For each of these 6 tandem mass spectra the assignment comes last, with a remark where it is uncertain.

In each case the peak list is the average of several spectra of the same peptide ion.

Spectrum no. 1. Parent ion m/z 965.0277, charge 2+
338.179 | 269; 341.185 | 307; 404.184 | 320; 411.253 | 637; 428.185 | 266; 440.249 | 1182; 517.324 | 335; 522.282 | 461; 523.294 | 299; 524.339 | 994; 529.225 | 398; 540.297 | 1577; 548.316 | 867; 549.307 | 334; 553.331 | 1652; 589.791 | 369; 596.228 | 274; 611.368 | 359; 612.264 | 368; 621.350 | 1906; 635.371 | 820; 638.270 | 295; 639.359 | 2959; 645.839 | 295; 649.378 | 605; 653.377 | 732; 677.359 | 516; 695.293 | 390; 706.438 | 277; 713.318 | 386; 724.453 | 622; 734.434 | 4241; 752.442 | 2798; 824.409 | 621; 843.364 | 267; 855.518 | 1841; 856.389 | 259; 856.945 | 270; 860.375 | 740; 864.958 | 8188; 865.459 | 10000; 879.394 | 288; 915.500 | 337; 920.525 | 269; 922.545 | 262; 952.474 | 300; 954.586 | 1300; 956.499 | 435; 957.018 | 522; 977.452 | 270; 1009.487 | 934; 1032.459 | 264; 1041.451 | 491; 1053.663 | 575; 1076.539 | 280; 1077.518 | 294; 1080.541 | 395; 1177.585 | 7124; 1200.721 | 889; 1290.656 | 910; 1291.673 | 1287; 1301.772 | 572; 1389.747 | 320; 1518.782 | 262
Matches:
  TVPLEVLPAGQFEPLYR - almost certain, 99%
Residues whose order the peaks leave open: T1-V2, P3-L4, P14-L15, Y16-R17
Annotated peaks:
338.179 | 269 "y2"; 341.185 | 307 "n/a"; 404.184 | 320 "internal AGQF"; 411.253 | 637 "b4"; 428.185 | 266 "n/a"; 440.249 | 1182 "n/a"; 517.324 | 335 "n/a"; 522.282 | 461 "b5-18"; 523.294 | 299 "b5-18 M+1"; 524.339 | 994 "n/a"; 529.225 | 398 "n/a"; 540.297 | 1577 "b5"; 548.316 | 867 "y4"; 549.307 | 334 "n/a"; 553.331 | 1652 "n/a"; 589.791 | 369 "n/a"; 596.228 | 274 "n/a"; 611.368 | 359 "a6"; 612.264 | 368 "n/a"; 621.350 | 1906 "b6-18"; 635.371 | 820 "n/a"; 638.270 | 295 "n/a"; 639.359 | 2959 "b6"; 645.839 | 295 "y11^2"; 649.378 | 605 "internal PLEVLP"; 653.377 | 732 "n/a"; 677.359 | 516 "y5"; 695.293 | 390 "n/a"; 706.438 | 277 "n/a"; 713.318 | 386 "n/a"; 724.453 | 622 "a7"; 734.434 | 4241 "b7-18"; 752.442 | 2798 "b7"; 824.409 | 621 "y6"; 843.364 | 267 "n/a"; 855.518 | 1841 "n/a"; 856.389 | 259 "n/a"; 856.945 | 270 "n/a"; 860.375 | 740 "n/a"; 864.958 | 8188 "y15^2"; 865.459 | 10000 "y15^2 M+1"; 879.394 | 288 "n/a"; 915.500 | 337 "n/a"; 920.525 | 269 "b9"; 922.545 | 262 "n/a"; 952.474 | 300 "y7"; 954.586 | 1300 "n/a"; 956.499 | 435 "prec-17^2"; 957.018 | 522 "n/a"; 977.452 | 270 "n/a"; 1009.487 | 934 "y8"; 1032.459 | 264 "n/a"; 1041.451 | 491 "n/a"; 1053.663 | 575 "n/a"; 1076.539 | 280 "n/a"; 1077.518 | 294 "n/a"; 1080.541 | 395 "y9"; 1177.585 | 7124 "y10"; 1200.721 | 889 "n/a"; 1290.656 | 910 "y11"; 1291.673 | 1287 "y11 M+1"; 1301.772 | 572 "n/a"; 1389.747 | 320 "y12"; 1518.782 | 262 "y13"

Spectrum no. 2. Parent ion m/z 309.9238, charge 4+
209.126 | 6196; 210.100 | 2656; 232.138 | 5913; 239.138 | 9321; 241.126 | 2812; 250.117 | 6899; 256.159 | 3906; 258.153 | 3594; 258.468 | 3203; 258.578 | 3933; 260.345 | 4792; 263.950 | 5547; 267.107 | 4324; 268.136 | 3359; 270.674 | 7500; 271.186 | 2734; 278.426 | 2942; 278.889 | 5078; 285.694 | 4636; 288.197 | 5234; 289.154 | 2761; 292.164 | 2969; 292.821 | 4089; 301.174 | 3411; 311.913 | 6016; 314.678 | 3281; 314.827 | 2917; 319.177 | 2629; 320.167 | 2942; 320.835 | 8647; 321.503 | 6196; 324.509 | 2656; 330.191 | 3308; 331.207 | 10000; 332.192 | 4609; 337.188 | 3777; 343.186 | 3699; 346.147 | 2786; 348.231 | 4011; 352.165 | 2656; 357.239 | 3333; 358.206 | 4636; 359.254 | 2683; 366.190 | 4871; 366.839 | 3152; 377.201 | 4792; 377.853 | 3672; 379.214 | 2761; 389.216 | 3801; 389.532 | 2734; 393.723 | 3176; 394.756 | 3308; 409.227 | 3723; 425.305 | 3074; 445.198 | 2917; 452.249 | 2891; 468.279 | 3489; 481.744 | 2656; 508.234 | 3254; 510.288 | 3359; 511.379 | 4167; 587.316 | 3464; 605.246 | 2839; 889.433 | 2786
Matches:
  YKPKEPYVGR - highly likely, 90%
Residues whose order the peaks leave open: Y1-K2, K4-Y7, G9-R10
Annotated peaks:
209.126 | 6196 "n/a"; 210.100 | 2656 "n/a"; 232.138 | 5913 "y2"; 239.138 | 9321 "n/a"; 241.126 | 2812 "n/a"; 250.117 | 6899 "n/a"; 256.159 | 3906 "n/a"; 258.153 | 3594 "n/a"; 258.468 | 3203 "n/a"; 258.578 | 3933 "n/a"; 260.345 | 4792 "n/a"; 263.950 | 5547 "n/a"; 267.107 | 4324 "n/a"; 268.136 | 3359 "n/a"; 270.674 | 7500 "n/a"; 271.186 | 2734 "n/a"; 278.426 | 2942 "n/a"; 278.889 | 5078 "n/a"; 285.694 | 4636 "n/a"; 288.197 | 5234 "n/a"; 289.154 | 2761 "n/a"; 292.164 | 2969 "b2"; 292.821 | 4089 "n/a"; 301.174 | 3411 "n/a"; 311.913 | 6016 "n/a"; 314.678 | 3281 "b5-18^2"; 314.827 | 2917 "n/a"; 319.177 | 2629 "n/a"; 320.167 | 2942 "n/a"; 320.835 | 8647 "n/a"; 321.503 | 6196 "n/a"; 324.509 | 2656 "n/a"; 330.191 | 3308 "n/a"; 331.207 | 10000 "y3"; 332.192 | 4609 "n/a"; 337.188 | 3777 "n/a"; 343.186 | 3699 "n/a"; 346.147 | 2786 "n/a"; 348.231 | 4011 "n/a"; 352.165 | 2656 "y6-17^2"; 357.239 | 3333 "n/a"; 358.206 | 4636 "n/a"; 359.254 | 2683 "n/a"; 366.190 | 4871 "n/a"; 366.839 | 3152 "n/a"; 377.201 | 4792 "n/a"; 377.853 | 3672 "n/a"; 379.214 | 2761 "n/a"; 389.216 | 3801 "b3"; 389.532 | 2734 "n/a"; 393.723 | 3176 "n/a"; 394.756 | 3308 "n/a"; 409.227 | 3723 "n/a"; 425.305 | 3074 "n/a"; 445.198 | 2917 "n/a"; 452.249 | 2891 "n/a"; 468.279 | 3489 "n/a"; 481.744 | 2656 "n/a"; 508.234 | 3254 "n/a"; 510.288 | 3359 "n/a"; 511.379 | 4167 "n/a"; 587.316 | 3464 "n/a"; 605.246 | 2839 "n/a"; 889.433 | 2786 "b7-17"

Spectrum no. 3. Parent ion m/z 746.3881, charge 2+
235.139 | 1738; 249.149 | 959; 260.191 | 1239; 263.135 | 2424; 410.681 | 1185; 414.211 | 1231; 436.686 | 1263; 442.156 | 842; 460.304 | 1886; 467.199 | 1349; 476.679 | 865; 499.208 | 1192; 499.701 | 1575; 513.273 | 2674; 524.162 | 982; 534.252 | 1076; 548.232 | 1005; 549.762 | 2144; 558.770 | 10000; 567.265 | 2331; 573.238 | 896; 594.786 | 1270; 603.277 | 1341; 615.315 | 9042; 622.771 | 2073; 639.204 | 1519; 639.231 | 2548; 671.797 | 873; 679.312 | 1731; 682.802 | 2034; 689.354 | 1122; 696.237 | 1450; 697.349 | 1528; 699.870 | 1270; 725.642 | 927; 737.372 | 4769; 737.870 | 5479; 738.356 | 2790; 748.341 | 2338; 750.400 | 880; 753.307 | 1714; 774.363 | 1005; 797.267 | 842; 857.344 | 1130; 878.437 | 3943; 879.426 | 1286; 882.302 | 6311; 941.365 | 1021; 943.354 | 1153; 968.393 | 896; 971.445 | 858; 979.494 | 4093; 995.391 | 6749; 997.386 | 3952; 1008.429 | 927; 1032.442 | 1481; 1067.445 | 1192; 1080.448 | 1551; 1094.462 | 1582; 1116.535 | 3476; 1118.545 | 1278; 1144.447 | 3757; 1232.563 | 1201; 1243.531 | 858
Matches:
  VYLHTESSDTVLK - almost certain, 99%
Residues whose order the peaks leave open: V1-Y2, E6-D9, L12-K13
Annotated peaks:
235.139 | 1738 "a2"; 249.149 | 959 "n/a"; 260.191 | 1239 "y2"; 263.135 | 2424 "b2"; 410.681 | 1185 "n/a"; 414.211 | 1231 "internal YLH"; 436.686 | 1263 "n/a"; 442.156 | 842 "n/a"; 460.304 | 1886 "y4"; 467.199 | 1349 "n/a"; 476.679 | 865 "n/a"; 499.208 | 1192 "n/a"; 499.701 | 1575 "n/a"; 513.273 | 2674 "b4"; 524.162 | 982 "n/a"; 534.252 | 1076 "n/a"; 548.232 | 1005 "n/a"; 549.762 | 2144 "y10-18^2"; 558.770 | 10000 "y10^2"; 567.265 | 2331 "b10^2"; 573.238 | 896 "n/a"; 594.786 | 1270 "n/a"; 603.277 | 1341 "n/a"; 615.315 | 9042 "y11^2"; 622.771 | 2073 "n/a"; 639.204 | 1519 "n/a"; 639.231 | 2548 "n/a"; 671.797 | 873 "n/a"; 679.312 | 1731 "n/a"; 682.802 | 2034 "n/a"; 689.354 | 1122 "n/a"; 696.237 | 1450 "n/a"; 697.349 | 1528 "n/a"; 699.870 | 1270 "n/a"; 725.642 | 927 "n/a"; 737.372 | 4769 "prec-18^2"; 737.870 | 5479 "prec-17^2"; 738.356 | 2790 "n/a"; 748.341 | 2338 "n/a"; 750.400 | 880 "n/a"; 753.307 | 1714 "n/a"; 774.363 | 1005 "n/a"; 797.267 | 842 "n/a"; 857.344 | 1130 "n/a"; 878.437 | 3943 "y8"; 879.426 | 1286 "y8 M+1"; 882.302 | 6311 "n/a"; 941.365 | 1021 "n/a"; 943.354 | 1153 "n/a"; 968.393 | 896 "n/a"; 971.445 | 858 "n/a"; 979.494 | 4093 "y9"; 995.391 | 6749 "n/a"; 997.386 | 3952 "n/a"; 1008.429 | 927 "n/a"; 1032.442 | 1481 "b9"; 1067.445 | 1192 "n/a"; 1080.448 | 1551 "n/a"; 1094.462 | 1582 "n/a"; 1116.535 | 3476 "y10"; 1118.545 | 1278 "n/a"; 1144.447 | 3757 "n/a"; 1232.563 | 1201 "b11"; 1243.531 | 858 "n/a"

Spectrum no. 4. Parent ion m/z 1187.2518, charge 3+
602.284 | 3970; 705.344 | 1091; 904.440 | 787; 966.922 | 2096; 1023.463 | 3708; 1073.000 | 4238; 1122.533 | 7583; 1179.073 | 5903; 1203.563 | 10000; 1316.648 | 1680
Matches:
  VMDDSTISEYAGHNDALLIVVIPAMQAADVASSR - about even, 60%
  something unlisted - about even, 40%
Annotated peaks:
602.284 | 3970 "y12^2"; 705.344 | 1091 "y7"; 904.440 | 787 "y9"; 966.922 | 2096 "b18^2"; 1023.463 | 3708 "b19^2"; 1073.000 | 4238 "b20^2"; 1122.533 | 7583 "b21^2"; 1179.073 | 5903 "b22^2"; 1203.563 | 10000 "y12"; 1316.648 | 1680 "y13"

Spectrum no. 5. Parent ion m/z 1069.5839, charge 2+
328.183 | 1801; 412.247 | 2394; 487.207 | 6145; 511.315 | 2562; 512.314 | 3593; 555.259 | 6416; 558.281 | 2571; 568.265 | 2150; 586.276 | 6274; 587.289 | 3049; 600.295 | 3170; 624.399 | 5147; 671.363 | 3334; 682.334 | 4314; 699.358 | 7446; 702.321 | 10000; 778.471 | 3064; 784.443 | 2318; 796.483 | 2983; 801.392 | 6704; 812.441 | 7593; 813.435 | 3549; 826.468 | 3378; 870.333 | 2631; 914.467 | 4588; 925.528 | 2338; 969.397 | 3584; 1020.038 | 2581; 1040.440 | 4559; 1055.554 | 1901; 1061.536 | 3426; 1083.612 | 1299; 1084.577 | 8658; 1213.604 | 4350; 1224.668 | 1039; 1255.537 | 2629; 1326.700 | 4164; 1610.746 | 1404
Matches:
  VNASDVIILEGILVFHDQR - almost certain, 99%
Residues whose order the peaks leave open: N2-D5, G11-I12, H16-R19
Annotated peaks:
328.183 | 1801 "internal DVI"; 412.247 | 2394 "n/a"; 487.207 | 6145 "b5"; 511.315 | 2562 "n/a"; 512.314 | 3593 "n/a"; 555.259 | 6416 "y4"; 558.281 | 2571 "a6"; 568.265 | 2150 "b6-18"; 586.276 | 6274 "b6"; 587.289 | 3049 "b6 M+1"; 600.295 | 3170 "n/a"; 624.399 | 5147 "n/a"; 671.363 | 3334 "a7"; 682.334 | 4314 "b7-17"; 699.358 | 7446 "b7"; 702.321 | 10000 "y5"; 778.471 | 3064 "n/a"; 784.443 | 2318 "a8"; 796.483 | 2983 "n/a"; 801.392 | 6704 "y6"; 812.441 | 7593 "b8"; 813.435 | 3549 "b8 M+1"; 826.468 | 3378 "y14^2"; 870.333 | 2631 "n/a"; 914.467 | 4588 "y7"; 925.528 | 2338 "b9"; 969.397 | 3584 "n/a"; 1020.038 | 2581 "y18^2"; 1040.440 | 4559 "n/a"; 1055.554 | 1901 "n/a"; 1061.536 | 3426 "n/a"; 1083.612 | 1299 "n/a"; 1084.577 | 8658 "y9"; 1213.604 | 4350 "y10"; 1224.668 | 1039 "b12"; 1255.537 | 2629 "n/a"; 1326.700 | 4164 "y11"; 1610.746 | 1404 "n/a"

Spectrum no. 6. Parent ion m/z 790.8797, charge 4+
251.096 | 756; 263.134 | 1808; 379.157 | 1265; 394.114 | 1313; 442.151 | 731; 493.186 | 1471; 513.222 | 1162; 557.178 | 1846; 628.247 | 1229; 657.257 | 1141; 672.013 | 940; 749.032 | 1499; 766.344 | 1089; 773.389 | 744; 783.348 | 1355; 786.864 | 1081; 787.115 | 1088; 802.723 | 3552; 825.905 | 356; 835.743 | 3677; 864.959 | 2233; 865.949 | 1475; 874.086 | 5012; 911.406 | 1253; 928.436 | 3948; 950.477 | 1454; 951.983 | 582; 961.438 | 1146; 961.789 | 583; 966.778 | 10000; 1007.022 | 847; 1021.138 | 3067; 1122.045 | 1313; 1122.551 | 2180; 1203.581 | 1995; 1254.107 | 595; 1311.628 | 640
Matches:
  VYDYDVYN[Deamidated]DLGDPDKNPAHQRPVLGGNK - more likely than not, 70%
  VYDYDVYNDLGDPDKNPAHQRPVLGGN[Deamidated]K - less likely, 10%
  VYDYDVYNDLGDPDKN[Deamidated]PAHQRPVLGGNK - less likely, 5%
  something unlisted - less likely, 15%
Annotated peaks (first sequence):
251.096 | 756 "n/a"; 263.134 | 1808 "b2"; 379.157 | 1265 "n/a"; 394.114 | 1313 "internal DYD"; 442.151 | 731 "internal YDY"; 493.186 | 1471 "internal DYDV"; 513.222 | 1162 "n/a"; 557.178 | 1846 "internal YDYD"; 628.247 | 1229 "n/a"; 657.257 | 1141 "n/a"; 672.013 | 940 "n/a"; 749.032 | 1499 "n/a"; 766.344 | 1089 "n/a"; 773.389 | 744 "n/a"; 783.348 | 1355 "n/a"; 786.864 | 1081 "n/a"; 787.115 | 1088 "n/a"; 802.723 | 3552 "y22^3"; 825.905 | 356 "n/a"; 835.743 | 3677 "y23^3"; 864.959 | 2233 "n/a"; 865.949 | 1475 "n/a"; 874.086 | 5012 "y24^3"; 911.406 | 1253 "n/a"; 928.436 | 3948 "y25^3"; 950.477 | 1454 "y18^2"; 951.983 | 582 "n/a"; 961.438 | 1146 "n/a"; 961.789 | 583 "n/a"; 966.778 | 10000 "y26^3"; 1007.022 | 847 "y19^2"; 1021.138 | 3067 "y27^3"; 1122.045 | 1313 "y21^2"; 1122.551 | 2180 "y21^2 M+1"; 1203.581 | 1995 "y22^2"; 1254.107 | 595 "n/a"; 1311.628 | 640 "n/a"

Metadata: The sample derives from Zea mays. For these spectra the fragmentation method was CID.